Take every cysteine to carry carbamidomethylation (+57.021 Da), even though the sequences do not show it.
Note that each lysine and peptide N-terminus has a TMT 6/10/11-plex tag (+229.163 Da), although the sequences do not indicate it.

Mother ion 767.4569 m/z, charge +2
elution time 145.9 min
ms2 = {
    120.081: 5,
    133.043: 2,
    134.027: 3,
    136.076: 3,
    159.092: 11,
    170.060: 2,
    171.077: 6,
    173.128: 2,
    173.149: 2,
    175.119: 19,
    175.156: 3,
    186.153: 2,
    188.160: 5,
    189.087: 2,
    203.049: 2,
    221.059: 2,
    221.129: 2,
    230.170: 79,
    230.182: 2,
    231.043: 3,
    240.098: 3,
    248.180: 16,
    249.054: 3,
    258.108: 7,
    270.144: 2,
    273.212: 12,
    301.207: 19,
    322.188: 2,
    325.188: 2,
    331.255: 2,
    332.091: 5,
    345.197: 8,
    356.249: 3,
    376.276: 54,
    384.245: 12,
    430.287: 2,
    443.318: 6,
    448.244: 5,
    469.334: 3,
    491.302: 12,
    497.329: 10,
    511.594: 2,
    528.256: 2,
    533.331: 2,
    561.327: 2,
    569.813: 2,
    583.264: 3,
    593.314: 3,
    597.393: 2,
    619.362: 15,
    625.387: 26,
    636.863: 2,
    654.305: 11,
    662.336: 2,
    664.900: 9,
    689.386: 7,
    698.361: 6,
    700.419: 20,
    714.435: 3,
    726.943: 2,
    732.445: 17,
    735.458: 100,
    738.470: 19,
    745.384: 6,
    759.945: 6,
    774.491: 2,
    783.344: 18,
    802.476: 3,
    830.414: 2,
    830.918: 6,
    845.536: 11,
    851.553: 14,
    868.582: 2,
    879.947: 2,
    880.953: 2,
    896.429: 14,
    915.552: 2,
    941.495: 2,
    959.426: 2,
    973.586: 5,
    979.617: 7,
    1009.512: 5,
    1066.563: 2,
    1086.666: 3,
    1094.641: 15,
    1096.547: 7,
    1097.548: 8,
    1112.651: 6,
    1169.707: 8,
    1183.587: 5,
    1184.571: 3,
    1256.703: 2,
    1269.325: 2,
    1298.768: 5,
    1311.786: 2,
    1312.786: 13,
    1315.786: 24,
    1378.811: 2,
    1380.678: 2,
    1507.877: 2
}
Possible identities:
* AM[Oxidation]LQLLQDK: high
Mass error: -0.6 ppm | Cleavages seen: 8 of 8 | Protein: Interferon-induced GTP-binding protein Mx1 (MX1, P20591) | Residues: 615-623 | Species: Homo sapiens | Observed mass: 1532.899 Da
Fragment assignments: 376.276 = y1, 491.302 = y2, 619.362 = y3, 732.445 = y4, 845.536 = y5, 973.586 = y6, 1086.666 = y7, 301.207 = b1, 448.244 = b2, 561.327 = b3, 689.386 = b4, 802.476 = b5, 915.552 = b6, 714.435 = y4-H2O, 1169.707 = y8-CH4SO, 384.245 = b2-CH4SO, 497.329 = b3-CH4SO, 625.387 = b4-CH4SO, 738.470 = b5-CH4SO, 851.553 = b6-CH4SO, 979.617 = b7-CH4SO, 1094.641 = b8-CH4SO, 273.212 = a1, 533.331 = a3, 735.458 = parent-CH4SO^2+, 230.170 = intact tag

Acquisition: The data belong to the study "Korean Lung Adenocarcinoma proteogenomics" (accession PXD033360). The sample was taken from Homo sapiens. Conditions of this sample: material: lung tissue; clinical group: never-smoker lung adenocarcinoma without EGFR or ALK alteration; extract: tryptic peptides, high-pH reversed-phase fraction, global proteome; fraction: 11. Peptides were produced with trypsin as the protease. Spectra were recorded on Q Exactive using HCD fragmentation.